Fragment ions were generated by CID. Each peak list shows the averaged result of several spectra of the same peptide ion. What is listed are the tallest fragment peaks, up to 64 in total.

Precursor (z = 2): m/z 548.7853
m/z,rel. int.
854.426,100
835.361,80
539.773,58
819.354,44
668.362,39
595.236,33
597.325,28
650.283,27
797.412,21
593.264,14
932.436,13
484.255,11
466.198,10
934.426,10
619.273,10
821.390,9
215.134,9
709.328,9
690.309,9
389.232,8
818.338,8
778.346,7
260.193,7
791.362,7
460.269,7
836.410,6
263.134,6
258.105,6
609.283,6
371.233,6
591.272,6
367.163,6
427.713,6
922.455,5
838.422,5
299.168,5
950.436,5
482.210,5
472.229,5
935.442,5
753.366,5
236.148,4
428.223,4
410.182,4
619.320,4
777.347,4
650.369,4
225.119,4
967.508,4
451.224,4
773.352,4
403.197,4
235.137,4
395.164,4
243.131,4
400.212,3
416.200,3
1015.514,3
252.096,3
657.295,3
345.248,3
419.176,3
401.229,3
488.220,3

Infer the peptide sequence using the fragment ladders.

The precursor appears at m/z 548.7853 with charge 2+; its neutral mass is 1095.556 Da.

Stepping through the y ions from the C-terminus, beginning from water plus a proton (19.018):
y2 260.193: +241.175 = a mass that would fit K + L/I
y3 389.232: +129.039 = E
y4 460.269: +71.037 = A
y5 597.325: +137.056 = H
y6 668.362: +71.037 = A
y7 797.412: +129.050 = E
y8 854.426: +57.014 = G
y9 967.508: +113.082 = L/I
Delta mass, final y ion to intact peptide (MH+): 129.06 = E

Series: b; read from: N-terminus; start: a proton (1.007):
b2 243.131: +242.124 = a mass that would fit E + L/I, or K + N
b 950.436: +707.305 = an unresolved gap
MH+ minus water minus the last b ion: 128.12 = K

b 950.436 plus y 260.193 differs from the neutral mass plus two protons by 113.06 = L/I

The sequence assigned to this spectrum is ELGEAHAEIK, and its computed mass is 1095.556 Da. The ladders do not distinguish L from I.

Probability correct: 99%
What each peak is:
* 215.134 = a2
* 225.119 = b2-H2O
* 243.131 = b2
* 258.105 = int. GEA
* 260.193 = y2
* 299.168 = y5++
* 389.232 = y3
* 395.164 = int. GEAH
* 410.182 = b8-H2O++
* 419.176 = b8++
* 427.713 = y8++
* 451.224 = int. HAEI
* 460.269 = y4
* 482.210 = b5-H2O
* 484.255 = y9++
* 539.773 = p-H2O++
* 597.325 = y5
* 619.273 = b6-H2O
* 668.362 = y6
* 690.309 = b7-H2O
* 797.412 = y7
* 819.354 = b8-H2O
* 836.410 = y8-H2O
* 854.426 = y8
* 922.455 = a9
* 932.436 = b9-H2O
* 950.436 = b9
* 967.508 = y9